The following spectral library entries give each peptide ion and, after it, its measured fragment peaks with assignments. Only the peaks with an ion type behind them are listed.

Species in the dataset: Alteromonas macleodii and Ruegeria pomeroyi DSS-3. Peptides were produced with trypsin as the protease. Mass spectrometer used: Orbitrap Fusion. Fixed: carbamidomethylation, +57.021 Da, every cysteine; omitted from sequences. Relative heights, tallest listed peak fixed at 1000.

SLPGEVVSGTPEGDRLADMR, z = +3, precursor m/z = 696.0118
    (155.081;151) internal PG
    (173.128;519) a2
    (175.119;194) y1
    (201.123;361) b2
    (256.128;60) internal GTP
    (284.124;452) internal PGE
    (286.139;44) internal GEV
    (306.159;1000) y2
    (355.200;115) b4
    (383.191;233) internal PGEV
    (456.256;37) internal DRLA
    (467.229;40) y8(2+)
    (482.261;66) internal PGEVV
    (569.292;36) internal PGEVVS
    (580.278;40) y10(2+)
    (629.305;135) y18(3+)
    (659.313;109) y12(2+)
    (702.828;352) y13(2+)
    (752.362;372) y14(2+)
    (801.897;193) y15(2+)
    (866.414;90) y16(2+)
    (894.934;304) y17(2+)
    (943.456;187) y18(2+)
Match confidence: 99%

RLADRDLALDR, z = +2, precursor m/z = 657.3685
    (157.108;26) y1-H2O
    (157.133;33) internal LA-CO
    (158.092;61) y1-NH3
    (175.119;1000) y1
    (185.128;32) internal LA
    (439.233;31) b4-NH3
    (456.256;337) b4
    (561.806;53) b10-NH3(2+)
    (569.338;83) y5-H2O
    (570.311;283) b10(2+)
    (579.320;80) y10(2+)
    (587.352;191) y5
    (648.364;646) prec-H2O(2+)
    (648.860;881) prec-NH3(2+)
    (684.363;83) y6-H2O
    (710.360;31) b6-NH3
    (727.380;25) b6
    (840.465;77) b7
    (841.453;32) y7-NH3
    (1121.600;107) b10-H2O
    (1122.602;144) b10-NH3
    (1139.624;104) b10
Match confidence: 98%

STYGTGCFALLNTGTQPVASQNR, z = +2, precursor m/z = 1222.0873
    (175.119;172) y1
    (289.161;109) y2
    (322.138;30) internal TYG
    (379.144;76) internal CFA
    (417.220;92) y3
    (436.166;54) internal GCFA
    (492.212;32) b5-H2O
    (504.251;382) y4
    (575.289;421) y5
    (674.360;30) y6
    (709.259;53) b7-H2O
    (754.381;91) y7-NH3
    (771.410;1000) y7
    (899.466;194) y8
    (927.357;138) b9-H2O
    (945.378;55) b9
    (1000.509;141) y9
    (1040.456;68) b10-H2O
    (1057.536;456) y10
    (1140.570;32) y11-H2O
    (1158.584;430) y11
    (1254.620;82) y12-H2O
    (1255.606;185) y12-NH3
    (1272.627;824) y12
    (1367.694;31) y13-H2O
    (1368.689;112) y13-NH3
    (1385.711;694) y13
    (1481.771;69) y14-NH3
    (1498.794;429) y14
    (1569.837;292) y15
    (1699.885;57) y16-NH3
    (1716.899;151) y16
    (1717.910;182) y16 iso1
    (1876.914;74) y17
    (1933.954;123) y18
Match confidence: 99%